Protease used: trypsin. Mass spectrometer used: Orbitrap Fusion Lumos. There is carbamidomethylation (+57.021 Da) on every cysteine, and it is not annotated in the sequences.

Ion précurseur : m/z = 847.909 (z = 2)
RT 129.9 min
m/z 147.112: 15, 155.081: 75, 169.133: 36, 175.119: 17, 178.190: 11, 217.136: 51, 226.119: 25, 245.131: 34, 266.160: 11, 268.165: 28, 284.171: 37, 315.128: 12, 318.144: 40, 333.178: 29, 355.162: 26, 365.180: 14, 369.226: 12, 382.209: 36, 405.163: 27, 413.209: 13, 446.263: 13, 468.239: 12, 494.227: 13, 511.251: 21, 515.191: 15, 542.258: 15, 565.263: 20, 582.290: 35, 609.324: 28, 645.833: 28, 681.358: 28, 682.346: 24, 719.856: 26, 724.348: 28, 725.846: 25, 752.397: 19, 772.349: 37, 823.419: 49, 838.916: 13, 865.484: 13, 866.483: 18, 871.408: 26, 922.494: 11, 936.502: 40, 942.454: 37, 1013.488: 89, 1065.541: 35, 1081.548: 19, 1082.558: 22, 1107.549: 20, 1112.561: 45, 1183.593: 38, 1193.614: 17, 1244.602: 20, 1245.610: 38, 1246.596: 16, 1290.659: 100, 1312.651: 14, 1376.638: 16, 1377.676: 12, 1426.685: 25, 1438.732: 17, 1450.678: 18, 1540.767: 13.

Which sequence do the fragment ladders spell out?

With a charge of 2+, the precursor at m/z 847.909 amounts to 1693.803 Da as a neutral molecule.

The y series is read from the C-terminus and starts from water plus a proton (19.018):
y1 147.112: +128.094 = K
y? 333.178: +186.066 = maybe W, or A + D, or E + G; order not shown
y? 446.263: +113.085 = L/I
y? 609.324: +163.061 = Y
y? 724.348: +115.024 = D
y? 823.419: +99.071 = V
y? 936.502: +113.083 = L/I
y? 1065.541: +129.039 = E
y? 1193.614: +128.073 = Q
y? 1290.659: +97.045 = P
y? 1450.678: +160.019 = C(+57.02)
What remains between the final y ion and the whole peptide (MH+)? 244.13 = maybe F + P, or L/I + M; order not shown

b series (read from the N-terminus; start 1.007, a proton):
b2 245.131: +244.124 = maybe F + P, or L/I + M; order not shown
b3 405.163: +160.032 = C(+57.02)

The steps fix <gap 244.124>CPQELVDYL<gap 186.066>K, where a mass stands for residues that they leave open. Read L as L or I.

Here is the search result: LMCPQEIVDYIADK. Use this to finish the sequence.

The gap of 244.124 is LM, calculated 244.125.
The gap of 186.066 is AD, calculated 186.064.
The peptide's calculated mass is 1693.806 Da.

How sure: 0.99
Identified fragments: 1290.659 y11, 217.136 a2, 823.419 y7, 936.502 y8, 1065.541 y9, 245.131 b2, 333.178 y3, 645.833 y11²⁺, 609.324 y5, 724.348 y6, 405.163 b3, 355.162 int. PQE, 725.846 y12²⁺, 1450.678 y12, 1193.614 y10, 147.112 y1, 515.191 int. CPQE, 446.263 y4